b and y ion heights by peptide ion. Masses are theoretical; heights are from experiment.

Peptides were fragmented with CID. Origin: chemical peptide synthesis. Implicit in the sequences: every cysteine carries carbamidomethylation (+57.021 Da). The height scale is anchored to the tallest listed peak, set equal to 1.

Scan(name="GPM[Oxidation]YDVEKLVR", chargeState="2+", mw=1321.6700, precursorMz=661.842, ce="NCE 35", peakList={
    274.187: (0.20, "y2"),
    302.117: (0.11, "b3"),
    372.242: (0.01, "y6++"),
    387.271: (0.31, "y3"),
    429.756: (0.02, "y7++"),
    465.180: (0.11, "b4"),
    511.287: (0.22, "y8++"),
    515.366: (0.75, "y4"),
    525.252: (0.02, "b9++"),
    574.786: (0.01, "b10++"),
    580.207: (0.28, "b5"),
    584.805: (0.51, "y9++"),
    633.332: (0.35, "y10++"),
    644.409: (0.95, "y5"),
    679.276: (0.14, "b6"),
    743.477: (0.76, "y6"),
    808.318: (0.26, "b7"),
    858.504: (0.92, "y7"),
    936.413: (0.09, "b8"),
    1021.568: (1.00, "y8"),
    1049.497: (0.15, "b9"),
    1148.566: (0.30, "b10"),
    1168.603: (0.20, "y9")
})

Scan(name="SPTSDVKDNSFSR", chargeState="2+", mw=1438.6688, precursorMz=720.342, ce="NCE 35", peakList={
    262.151: (0.04, "y2"),
    286.140: (0.08, "b3"),
    358.185: (0.01, "b7++"),
    373.172: (0.03, "b4"),
    409.219: (0.05, "y3"),
    427.212: (0.05, "y7++"),
    476.746: (0.23, "y8++"),
    488.199: (0.35, "b5"),
    496.251: (0.12, "y4"),
    516.236: (0.01, "b10++"),
    534.259: (0.05, "y9++"),
    577.775: (0.42, "y10++"),
    587.267: (0.30, "b6"),
    589.770: (0.01, "b11++"),
    610.294: (1.00, "y5"),
    628.299: (0.76, "y11++"),
    633.286: (0.03, "b12++"),
    676.826: (0.48, "y12++"),
    715.362: (0.01, "b7"),
    725.321: (0.51, "y6"),
    830.389: (0.31, "b8"),
    853.416: (0.95, "y7"),
    944.432: (0.05, "b9"),
    952.485: (0.81, "y8"),
    1031.464: (0.04, "b10"),
    1067.512: (0.32, "y9"),
    1154.544: (0.46, "y10"),
    1178.532: (0.04, "b11"),
    1255.591: (0.20, "y11"),
    1265.564: (0.05, "b12"),
    1352.644: (0.01, "y12")
})

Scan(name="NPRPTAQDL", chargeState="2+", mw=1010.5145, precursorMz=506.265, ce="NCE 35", peakList={
    212.103: (0.03, "b2"),
    233.132: (0.01, "b4++"),
    247.129: (0.24, "y2"),
    283.656: (0.01, "b5++"),
    319.174: (0.01, "b6++"),
    368.204: (0.27, "b3"),
    375.187: (0.10, "y3"),
    383.204: (0.11, "b7++"),
    400.717: (0.01, "y7++"),
    440.717: (1.00, "b8++"),
    446.225: (0.03, "y4"),
    449.243: (0.11, "y8++"),
    465.257: (0.01, "b4"),
    547.272: (0.01, "y5"),
    566.305: (0.08, "b5"),
    637.342: (0.17, "b6"),
    644.325: (0.26, "y6"),
    765.400: (0.43, "b7"),
    800.426: (0.03, "y7"),
    880.427: (0.09, "b8"),
    897.479: (0.01, "y8")
})

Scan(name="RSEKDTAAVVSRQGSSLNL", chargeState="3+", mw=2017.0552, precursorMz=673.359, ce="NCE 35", peakList={
    244.140: (0.02, "b2"),
    246.145: (0.08, "y2"),
    251.143: (0.01, "b4++"),
    308.656: (0.02, "b5++"),
    359.180: (0.04, "b6++"),
    359.229: (0.04, "y3"),
    373.183: (0.03, "b3"),
    394.698: (0.01, "b7++"),
    430.217: (0.05, "b8++"),
    446.261: (0.03, "y4"),
    479.751: (0.20, "b9++"),
    481.257: (0.02, "y9++"),
    501.278: (0.19, "b4"),
    529.285: (0.11, "b10++"),
    533.293: (0.04, "y5"),
    572.801: (0.07, "b11++"),
    580.325: (0.05, "y11++"),
    590.314: (0.04, "y6"),
    615.844: (0.11, "y12++"),
    616.305: (0.15, "b5"),
    650.852: (0.39, "b12++"),
    651.362: (0.39, "y13++"),
    714.881: (0.22, "b13++"),
    717.353: (0.03, "b6"),
    718.373: (0.04, "y7"),
    743.392: (0.25, "b14++"),
    759.400: (0.09, "y15++"),
    786.908: (0.23, "b15++"),
    788.390: (0.03, "b7"),
    830.424: (0.17, "b16++"),
    859.427: (0.03, "b8"),
    874.474: (0.06, "y8"),
    886.966: (1.00, "b17++"),
    887.968: (0.19, "y17++"),
    931.484: (0.02, "y18++"),
    943.988: (0.11, "b18++"),
    958.495: (0.02, "b9"),
    961.506: (0.11, "y9"),
    1057.564: (0.02, "b10"),
    1060.575: (0.08, "y10"),
    1144.596: (0.01, "b11"),
    1159.643: (0.01, "y11"),
    1230.680: (0.01, "y12")
})

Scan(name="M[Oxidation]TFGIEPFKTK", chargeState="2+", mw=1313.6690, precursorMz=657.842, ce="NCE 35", peakList={
    248.160: (0.13, "y2"),
    249.090: (0.24, "b2"),
    375.213: (0.01, "y6++"),
    376.255: (0.07, "y3"),
    396.159: (0.19, "b3"),
    431.755: (0.01, "y7++"),
    453.180: (0.09, "b4"),
    460.266: (0.04, "y8++"),
    523.324: (0.04, "y4"),
    533.800: (0.30, "y9++"),
    534.265: (0.11, "b9++"),
    566.264: (0.12, "b5"),
    584.324: (0.09, "y10++"),
    584.789: (0.09, "b10++"),
    620.377: (1.00, "y5"),
    695.307: (0.14, "b6"),
    749.419: (0.59, "y6"),
    792.360: (0.01, "b7"),
    862.503: (0.22, "y7"),
    919.525: (0.88, "y8"),
    939.428: (0.05, "b8"),
    1066.593: (0.49, "y9"),
    1067.523: (0.27, "b9"),
    1167.641: (0.05, "y10"),
    1168.571: (0.22, "b10")
})

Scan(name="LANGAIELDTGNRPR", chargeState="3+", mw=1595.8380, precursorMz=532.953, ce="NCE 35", peakList={
    175.119: (0.01, "y1"),
    185.128: (0.06, "b2"),
    214.640: (0.01, "y3++"),
    272.172: (0.01, "y2"),
    299.171: (0.02, "b3"),
    300.172: (0.01, "y5++"),
    350.696: (0.07, "y6++"),
    356.193: (0.01, "b4"),
    408.210: (0.02, "y7++"),
    427.230: (0.02, "b5"),
    428.273: (0.01, "y3"),
    464.752: (0.03, "y8++"),
    529.273: (0.01, "y9++"),
    540.314: (0.01, "b6"),
    542.316: (0.01, "y4"),
    585.815: (0.12, "y10++"),
    599.337: (0.01, "y5"),
    621.333: (0.07, "y11++"),
    649.844: (0.10, "y12++"),
    663.344: (0.01, "b13++"),
    669.357: (0.01, "b7"),
    700.385: (0.01, "y6"),
    706.866: (1.00, "y13++"),
    711.870: (0.01, "b14++"),
    742.384: (0.17, "y14++"),
    782.441: (0.01, "b8"),
    815.412: (0.01, "y7"),
    897.468: (0.01, "b9")
})

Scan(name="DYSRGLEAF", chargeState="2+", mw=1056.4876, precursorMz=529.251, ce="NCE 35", peakList={
    166.086: (0.28, "y1"),
    237.123: (0.22, "y2"),
    279.098: (0.08, "b2"),
    346.672: (0.01, "b6++"),
    346.690: (0.01, "y6++"),
    366.130: (0.10, "b3"),
    366.166: (0.10, "y3"),
    390.206: (0.01, "y7++"),
    411.193: (0.02, "b7++"),
    446.712: (1.00, "b8++"),
    471.738: (0.01, "y8++"),
    479.250: (0.01, "y4"),
    522.231: (0.04, "b4"),
    536.271: (0.01, "y5"),
    579.252: (0.01, "b5"),
    692.336: (0.24, "b6"),
    692.373: (0.24, "y6"),
    779.405: (0.24, "y7"),
    821.379: (0.44, "b7"),
    892.416: (0.63, "b8"),
    942.468: (0.01, "y8")
})

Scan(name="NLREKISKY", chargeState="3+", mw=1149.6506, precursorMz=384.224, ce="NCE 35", peakList={
    182.081: (0.28, "y1"),
    192.621: (0.01, "b3++"),
    199.108: (0.02, "y3++"),
    228.134: (0.05, "b2"),
    255.650: (0.20, "y4++"),
    257.143: (0.01, "b4++"),
    310.176: (0.08, "y2"),
    319.697: (0.14, "y5++"),
    321.190: (0.07, "b5++"),
    377.732: (0.16, "b6++"),
    384.219: (0.01, "y6++"),
    384.235: (0.01, "b3"),
    397.208: (0.50, "y3"),
    421.248: (0.04, "b7++"),
    462.269: (0.77, "y7++"),
    485.296: (1.00, "b8++"),
    510.292: (0.65, "y4"),
    513.278: (0.21, "b4"),
    518.811: (0.63, "y8++"),
    638.387: (0.01, "y5"),
    641.373: (0.20, "b5"),
    754.457: (0.07, "b6"),
    767.430: (0.01, "y6"),
    841.489: (0.03, "b7")
})

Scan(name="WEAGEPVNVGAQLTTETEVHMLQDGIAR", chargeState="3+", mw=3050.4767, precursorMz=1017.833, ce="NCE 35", peakList={
    316.129: (0.02, "b2"),
    330.177: (0.01, "y6++"),
    359.240: (0.01, "y3"),
    387.166: (0.01, "b3"),
    416.262: (0.03, "y4"),
    444.188: (0.01, "b4"),
    452.239: (0.01, "y8++"),
    531.289: (0.01, "y5"),
    570.303: (0.01, "y10++"),
    573.230: (0.04, "b5"),
    659.347: (0.02, "y6"),
    670.283: (0.01, "b6"),
    685.348: (0.01, "y12++"),
    769.352: (0.03, "b7"),
    772.431: (0.03, "y7"),
    800.393: (0.01, "y14++"),
    850.917: (0.03, "y15++"),
    883.394: (0.02, "b8"),
    903.472: (0.05, "y8"),
    907.459: (0.03, "y16++"),
    971.489: (0.03, "y17++"),
    982.463: (0.07, "b9"),
    1007.007: (0.02, "y18++"),
    1035.518: (0.21, "y19++"),
    1039.484: (0.01, "b10"),
    1040.531: (0.03, "y9"),
    1075.013: (0.02, "b20++"),
    1085.052: (0.04, "y20++"),
    1110.521: (0.01, "b11"),
    1139.599: (0.03, "y10"),
    1140.534: (0.03, "b21++"),
    1142.073: (0.12, "y21++"),
    1191.608: (0.03, "y22++"),
    1197.076: (0.02, "b22++"),
    1238.580: (0.02, "b12"),
    1240.134: (1.00, "y23++"),
    1261.105: (0.02, "b23++"),
    1268.642: (0.02, "y11"),
    1304.655: (0.05, "y24++"),
    1318.619: (0.03, "b24++"),
    1333.166: (0.15, "y25++"),
    1347.129: (0.01, "b25++"),
    1351.664: (0.02, "b13"),
    1368.685: (0.23, "y26++"),
    1369.689: (0.03, "y12"),
    1403.671: (0.01, "b26++"),
    1452.712: (0.01, "b14"),
    1498.732: (0.01, "y13"),
    1553.759: (0.01, "b15"),
    1599.780: (0.01, "y14"),
    1682.802: (0.01, "b16"),
    1700.827: (0.01, "y15"),
    1813.911: (0.01, "y16"),
    1912.892: (0.01, "b18")
})

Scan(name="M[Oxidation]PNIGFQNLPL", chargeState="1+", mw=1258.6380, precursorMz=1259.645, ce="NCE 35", peakList={
    456.282: (0.01, "y4"),
    472.222: (0.03, "b4"),
    529.244: (0.04, "b5"),
    584.340: (0.02, "y5"),
    676.312: (0.06, "b6"),
    731.409: (0.01, "y6"),
    788.430: (0.03, "y7"),
    804.371: (0.07, "b7"),
    901.514: (0.18, "y8"),
    918.414: (0.09, "b8"),
    1015.557: (0.20, "y9"),
    1031.498: (1.00, "b9"),
    1112.610: (0.01, "y10"),
    1128.551: (0.04, "b10")
})

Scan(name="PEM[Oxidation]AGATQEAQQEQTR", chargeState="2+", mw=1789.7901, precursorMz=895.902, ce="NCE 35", peakList={
    276.167: (0.07, "y2"),
    374.138: (0.23, "b3"),
    404.225: (0.17, "y3"),
    445.175: (0.10, "b4"),
    502.197: (0.02, "b5"),
    533.268: (0.37, "y4"),
    559.265: (0.02, "y9++"),
    573.234: (0.18, "b6"),
    645.308: (0.01, "y11++"),
    661.326: (0.53, "y5"),
    673.818: (0.02, "y12++"),
    674.281: (0.09, "b7"),
    782.855: (0.23, "y14++"),
    789.385: (0.49, "y6"),
    802.340: (0.15, "b8"),
    847.376: (0.06, "y15++"),
    860.422: (0.96, "y7"),
    931.383: (0.18, "b9"),
    989.465: (0.72, "y8"),
    1002.420: (0.18, "b10"),
    1117.523: (0.64, "y9"),
    1130.478: (0.20, "b11"),
    1218.571: (1.00, "y10"),
    1258.537: (0.16, "b12"),
    1289.608: (0.25, "y11"),
    1346.630: (0.54, "y12"),
    1387.579: (0.12, "b13"),
    1417.667: (0.34, "y13"),
    1515.638: (0.09, "b14"),
    1564.702: (0.04, "y14"),
    1616.686: (0.07, "b15"),
    1693.745: (0.01, "y15")
})